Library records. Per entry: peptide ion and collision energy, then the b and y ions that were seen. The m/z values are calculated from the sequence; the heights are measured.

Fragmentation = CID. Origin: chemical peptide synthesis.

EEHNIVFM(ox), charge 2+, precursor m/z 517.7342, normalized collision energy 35
Ion at 166.05, int. 18 y1
Ion at 312.14, int. 2 b5^2
Ion at 313.12, int. 100 y2
Ion at 396.15, int. 2 b3
Ion at 412.19, int. 20 y3
Ion at 435.21, int. 2 b7^2
Ion at 453.21, int. 2 y7^2
Ion at 510.19, int. 4 b4
Ion at 623.28, int. 20 b5
Ion at 722.35, int. 72 b6
Ion at 869.42, int. 31 b7

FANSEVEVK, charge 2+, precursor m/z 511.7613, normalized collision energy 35
Ion at 147.11, int. 1 y1
Ion at 219.11, int. 31 b2
Ion at 246.18, int. 10 y2
Ion at 333.16, int. 9 b3
Ion at 375.22, int. 9 y3
Ion at 402.71, int. 6 y7^2
Ion at 420.19, int. 4 b4
Ion at 474.29, int. 15 y4
Ion at 549.23, int. 5 b5
Ion at 603.33, int. 11 y5
Ion at 648.30, int. 4 b6
Ion at 690.37, int. 26 y6
Ion at 777.34, int. 7 b7
Ion at 804.41, int. 100 y7
Ion at 875.45, int. 11 y8
Ion at 876.41, int. 9 b8

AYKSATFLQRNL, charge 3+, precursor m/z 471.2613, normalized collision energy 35
Ion at 201.63, int. 2 y3^2
Ion at 225.62, int. 10 b4^2
Ion at 235.11, int. 7 b2
Ion at 246.14, int. 10 y2
Ion at 261.14, int. 2 b5^2
Ion at 265.66, int. 10 y4^2
Ion at 311.66, int. 3 b6^2
Ion at 322.20, int. 38 y5^2
Ion at 363.20, int. 7 b3
Ion at 385.20, int. 16 b7^2
Ion at 395.73, int. 17 y6^2
Ion at 402.25, int. 24 y3
Ion at 441.74, int. 51 b8^2
Ion at 446.26, int. 5 y7^2
Ion at 450.23, int. 16 b4
Ion at 505.77, int. 12 b9^2
Ion at 521.27, int. 4 b5
Ion at 525.29, int. 3 y9^2
Ion at 530.30, int. 100 y4
Ion at 583.82, int. 11 b10^2
Ion at 589.34, int. 47 y10^2
Ion at 622.32, int. 16 b6
Ion at 640.84, int. 89 b11^2
Ion at 643.39, int. 24 y5
Ion at 670.87, int. 3 y11^2
Ion at 769.39, int. 34 b7
Ion at 790.46, int. 2 y6
Ion at 882.47, int. 4 b8

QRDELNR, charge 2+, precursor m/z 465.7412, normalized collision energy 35
Ion at 175.12, int. 53 y1
Ion at 285.17, int. 3 b2
Ion at 400.19, int. 11 b3
Ion at 401.71, int. 11 y6^2
Ion at 531.29, int. 22 y4
Ion at 646.32, int. 19 y5
Ion at 756.36, int. 100 b6

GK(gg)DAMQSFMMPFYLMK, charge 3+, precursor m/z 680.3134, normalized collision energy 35
Ion at 243.62, int. 7 b4^2
Ion at 278.15, int. 4 y2
Ion at 300.17, int. 3 b2
Ion at 351.19, int. 2 y5^2
Ion at 373.17, int. 2 b6^2
Ion at 391.24, int. 7 y3
Ion at 399.71, int. 29 y6^2
Ion at 415.19, int. 2 b3
Ion at 416.68, int. 5 b7^2
Ion at 465.23, int. 21 y7^2
Ion at 486.23, int. 9 b4
Ion at 490.22, int. 22 b8^2
Ion at 530.76, int. 9 y8^2
Ion at 554.30, int. 6 y4
Ion at 555.74, int. 40 b9^2
Ion at 604.29, int. 9 y9^2
Ion at 617.27, int. 14 b5
Ion at 621.26, int. 33 b10^2
Ion at 647.81, int. 11 y10^2
Ion at 701.37, int. 7 y5
Ion at 711.83, int. 5 y11^2
Ion at 743.32, int. 5 b12^2
Ion at 745.33, int. 11 b6
Ion at 777.35, int. 6 y12^2
Ion at 798.42, int. 100 y6
Ion at 824.85, int. 7 b13^2
Ion at 832.36, int. 10 b7
Ion at 870.39, int. 2 y14^2
Ion at 881.39, int. 12 b14^2
Ion at 929.46, int. 46 y7
Ion at 946.91, int. 9 b15^2
Ion at 979.43, int. 10 b8
Ion at 991.46, int. 1 y15^2
Ion at 1060.50, int. 28 y8
Ion at 1110.47, int. 8 b9
Ion at 1207.57, int. 3 y9
Ion at 1241.51, int. 4 b10
Ion at 1294.60, int. 2 y10

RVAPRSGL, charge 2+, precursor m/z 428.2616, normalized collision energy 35
Ion at 132.10, int. 3 y1
Ion at 189.12, int. 10 y2
Ion at 256.18, int. 3 b2
Ion at 276.16, int. 7 y3
Ion at 290.69, int. 40 b5^2
Ion at 327.21, int. 27 b3
Ion at 334.20, int. 30 b6^2
Ion at 350.21, int. 100 y7^2
Ion at 362.71, int. 7 b7^2
Ion at 529.31, int. 13 y5
Ion at 600.35, int. 30 y6
Ion at 699.41, int. 33 y7

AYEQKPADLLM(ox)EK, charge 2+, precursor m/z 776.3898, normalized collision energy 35
Ion at 235.11, int. 3 b2
Ion at 359.18, int. 1 b6^2
Ion at 364.15, int. 6 b3
Ion at 423.19, int. 5 y3
Ion at 492.21, int. 9 b4
Ion at 536.27, int. 2 y4
Ion at 594.82, int. 5 y10^2
Ion at 620.30, int. 5 b5
Ion at 649.36, int. 23 y5
Ion at 659.34, int. 6 y11^2
Ion at 740.87, int. 3 y12^2
Ion at 764.39, int. 3 y6
Ion at 788.39, int. 1 b7
Ion at 835.42, int. 2 y7
Ion at 903.42, int. 18 b8
Ion at 932.48, int. 100 y8
Ion at 1016.50, int. 2 b9
Ion at 1060.57, int. 12 y9
Ion at 1129.59, int. 3 b10
Ion at 1188.63, int. 2 y10
Ion at 1276.62, int. 1 b11
Ion at 1405.67, int. 3 b12

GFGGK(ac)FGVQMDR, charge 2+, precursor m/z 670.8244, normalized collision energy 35
Ion at 205.10, int. 1 b2
Ion at 262.12, int. 2 b3
Ion at 290.15, int. 10 y2
Ion at 319.14, int. 3 b4
Ion at 347.17, int. 1 b7^2
Ion at 396.71, int. 1 b8^2
Ion at 421.19, int. 26 y3
Ion at 460.73, int. 9 b9^2
Ion at 489.25, int. 32 b5
Ion at 511.76, int. 5 y8^2
Ion at 540.27, int. 11 y9^2
Ion at 549.24, int. 61 y4
Ion at 568.78, int. 33 y10^2
Ion at 583.77, int. 2 b11^2
Ion at 636.31, int. 39 b6
Ion at 642.31, int. 18 y11^2
Ion at 648.31, int. 18 y5
Ion at 693.34, int. 4 b7
Ion at 705.33, int. 80 y6
Ion at 792.40, int. 25 b8
Ion at 852.40, int. 100 y7
Ion at 920.46, int. 12 b9
Ion at 1022.51, int. 6 y8
Ion at 1051.50, int. 10 b10
Ion at 1079.53, int. 6 y9
Ion at 1136.55, int. 13 y10
Ion at 1166.53, int. 11 b11